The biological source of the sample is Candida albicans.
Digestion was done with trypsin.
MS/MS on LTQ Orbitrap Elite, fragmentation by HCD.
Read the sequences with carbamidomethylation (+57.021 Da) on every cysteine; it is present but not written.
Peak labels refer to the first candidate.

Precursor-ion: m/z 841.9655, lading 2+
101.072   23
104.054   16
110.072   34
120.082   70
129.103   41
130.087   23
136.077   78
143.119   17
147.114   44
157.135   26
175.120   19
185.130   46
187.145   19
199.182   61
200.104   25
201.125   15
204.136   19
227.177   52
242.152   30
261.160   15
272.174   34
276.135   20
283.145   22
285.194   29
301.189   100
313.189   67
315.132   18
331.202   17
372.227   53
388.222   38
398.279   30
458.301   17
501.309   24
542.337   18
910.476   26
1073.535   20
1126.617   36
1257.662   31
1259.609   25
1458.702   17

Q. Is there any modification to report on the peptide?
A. No, none to report.

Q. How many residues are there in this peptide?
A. 18 amino acid residues.

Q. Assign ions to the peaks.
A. 104.05 is imm. M | 129.10 is y1-H2O | 130.09 is y1-NH3 | 147.11 is y1 | 157.14 is a2 | 185.13 is b2 | 200.10 is int(AAG) | 204.14 is y2 | 242.15 is int(AGI) | 285.19 is a4 | 301.19 is y3 | 313.19 is b4 | 372.23 is y4 | 542.34 is y6 | 1126.62 is y12 | 1257.66 is y13

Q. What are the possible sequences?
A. LAAGIMGGIDELGIAPGK
Confidence: near certain
Probable co-eluting peptide: ILAQDAYFFDLGPSK (2+, m/z 842.94): 227.18 is b2 | 331.20 is y3 | 388.22 is y4 | 501.31 is y5 | 910.48 is y8 | 1073.54 is y9 | 1259.61 is y11 | 1458.70 is y13